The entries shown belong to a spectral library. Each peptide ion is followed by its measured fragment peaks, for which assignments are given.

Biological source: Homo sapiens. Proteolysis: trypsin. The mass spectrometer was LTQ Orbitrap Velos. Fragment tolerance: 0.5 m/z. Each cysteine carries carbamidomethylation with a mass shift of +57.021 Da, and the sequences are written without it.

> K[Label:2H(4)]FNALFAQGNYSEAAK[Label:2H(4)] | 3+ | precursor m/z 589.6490
175.0 5
223.0 7
232.0 3
244.0 3
249.1 9
251.1 5
257.1 6
277.1 8
298.0 7
306.1 5
316.0 6
322.1 5
347.2 7
378.1 7
390.3 6
398.6 9
404.2 6 y4-H2O
415.2 6
422.2 11 y4
462.5 12
474.2 100
475.2 28
477.3 12 y9-H2O²⁺
486.0 12
510.3 23
571.3 73
572.3 82
573.3 22
574.6 20
578.3 26 b5
580.5 88
581.3 39
630.1 24 b11²⁺
631.2 6
645.3 5
651.8 3 y12²⁺
672.3 12 y6
673.2 5
725.3 21 b6
726.3 11 b6+i
727.4 5
742.4 9
743.4 6
759.3 13
773.4 13 b14²⁺
796.4 9 b7
809.4 9
826.3 8 y8-NH3
827.4 16
832.4 13
843.3 23 y8
844.3 9 y8+i
887.4 5
902.4 32
903.3 9
928.4 21
929.4 7
936.4 4
954.3 4
971.3 7 y9
972.3 4 y9+i
1003.4 3
1028.5 9
1029.5 4
P(correct): 0.99

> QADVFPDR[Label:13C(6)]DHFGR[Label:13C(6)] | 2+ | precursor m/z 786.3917
285.1 1
297.1 1
298.1 1
311.1 3
369.2 2
389.1 1
396.2 2
397.2 2 b4-NH3
399.3 2
400.2 8 y6²⁺
418.3 4
424.2 3
487.2 2
506.3 3 y8²⁺
516.2 3
521.3 3
522.3 51 y4
523.3 10 y4+i
526.2 3
573.4 3
574.4 42
579.7 4
586.4 4
619.3 6 y5-H2O
620.4 9 y10-H2O²⁺ or y5-NH3
629.3 80 y10²⁺
636.3 7
637.3 8 y5
653.4 3
686.9 12 y11²⁺
695.3 3
722.4 8 y12²⁺
736.6 10
767.5 14
768.5 99
769.3 34
777.2 98 parent-H2O²⁺
777.9 100
799.4 8 y6
935.4 2 b8
936.4 1 b8+i
950.4 2
953.4 1
994.4 4 y8-NH3
1019.5 3
1020.5 2
1032.4 10 b9-H2O
1033.4 20 b9-NH3
1034.4 5 b9-NH3+i
1049.4 2
1050.4 29 b9
1051.4 7 b9+i
1094.5 1
1141.5 1
1170.4 1
1335.5 1
1391.5 2 b12
1392.5 1 b12+i
P(correct): 0.99

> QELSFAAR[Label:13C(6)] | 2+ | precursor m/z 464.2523
175.1 2
181.1 2 y1
219.0 1
229.1 2
252.1 3 y2
258.1 1 b2
323.2 9 y3
326.2 1
335.6 3 y6²⁺
354.1 2 b3-NH3
378.7 4
407.2 2
423.2 3
429.2 3
441.2 5 b4-NH3
446.4 8
447.2 8
455.2 100 parent-H2O²⁺
470.2 6 y4
557.3 9 y5
570.1 7
588.1 2
601.4 2
603.7 1
644.9 1
659.2 4 b6-NH3
670.3 4 y6
713.3 1
730.2 1
P(correct): 0.99

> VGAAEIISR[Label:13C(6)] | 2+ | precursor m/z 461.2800
147.0 2
157.0 4 b2
175.0 4
181.2 2
183.0 3
185.0 1
199.1 3
200.1 2
201.1 1
227.1 4
228.0 6 b3
230.1 1
234.1 1
242.1 2
248.1 1
249.1 3
259.1 3
260.1 5
268.1 8 y2
271.1 5 a4
296.1 3
299.1 6 b4
329.1 2
347.3 10
348.1 2
381.2 14 y3
383.2 9 y7²⁺
421.3 9
428.2 8 b5
442.3 24
443.2 19
444.2 6
451.4 100
452.2 34
482.2 6
483.2 5
494.3 18 y4
513.2 4 a6
514.2 3
533.2 3
541.2 8 b6
547.3 3
558.9 2
565.2 2
591.3 2
622.3 2
623.3 24 y5
624.3 2 y5+i
626.4 2
640.4 2
654.3 6 b7
671.3 2
690.4 2
693.2 13
694.3 22 y6
695.3 3 y6+i
736.3 2
765.3 12 y7
766.3 1 y7+i
822.4 12 y8
823.4 1 y8+i
P(correct): 0.90

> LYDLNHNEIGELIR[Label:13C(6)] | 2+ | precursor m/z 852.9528
392.1 17 b3
393.1 4 b3+i
407.2 13 y3
477.3 3 a4
506.2 3
536.3 5 y4
543.9 15 y9²⁺
574.4 6
592.4 7
593.3 43 y5
594.3 11 y5+i
600.9 17 y10²⁺
639.9 9
648.9 24
649.9 5
657.4 40 y11²⁺
658.3 4
706.4 57 y6
707.4 13 y6+i
715.0 64 y12²⁺
715.8 10
728.3 7 a6
756.3 23 b6
757.3 10 b6+i
796.5 22 y13²⁺
801.6 15
834.5 9
835.5 85 y7
836.4 32 y7+i
844.2 100 parent-H2O²⁺
844.9 51
870.3 7 b7
932.4 5 y8-NH3
948.8 4
949.4 66 y8
950.4 26 y8+i
951.4 5
982.3 5 b8-NH3
999.3 17 b8
1000.3 10 b8+i
1086.4 54 y9
1087.4 24 y9+i
1088.4 7
1095.4 5 b9-NH3
1096.4 5
1097.4 5
1112.4 20 b9
1113.4 10 b9+i
1166.4 4
1169.4 3 b10
1183.5 5 y10-NH3
1184.4 4 y10-NH3+i
1200.5 39 y10
1201.5 20 y10+i
1202.4 5
1298.4 11 b11
1299.4 7 b11+i
1313.6 4 y11
1411.5 7 b12
1412.6 4 b12+i
1428.7 5 y12
1429.6 4 y12+i
1524.6 9 b13
1525.6 8 b13+i
P(correct): 0.99